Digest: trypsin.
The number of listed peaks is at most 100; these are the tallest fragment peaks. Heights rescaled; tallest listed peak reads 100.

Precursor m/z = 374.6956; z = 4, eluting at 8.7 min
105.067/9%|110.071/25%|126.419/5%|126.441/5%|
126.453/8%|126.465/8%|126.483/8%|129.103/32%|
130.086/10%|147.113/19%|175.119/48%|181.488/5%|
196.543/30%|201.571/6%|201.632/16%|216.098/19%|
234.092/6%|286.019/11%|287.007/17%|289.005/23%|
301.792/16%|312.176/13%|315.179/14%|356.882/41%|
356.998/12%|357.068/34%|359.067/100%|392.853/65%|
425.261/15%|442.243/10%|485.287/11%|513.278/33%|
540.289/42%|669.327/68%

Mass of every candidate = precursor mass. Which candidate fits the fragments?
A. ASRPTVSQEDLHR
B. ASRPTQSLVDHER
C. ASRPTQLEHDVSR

It is A, ASRPTVSQEDLHR.

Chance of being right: 0.99
Annotation:
| m/z | ion |
|---|---|
| 669.327 | y5 |
| 175.119 | y1 |
| 540.289 | y4 |
| 513.278 | b5 |
| 110.071 | immonium H |
| 425.261 | y3 |
| 315.179 | b3 |
| 312.176 | y2 |
| 442.243 | int. SRPT |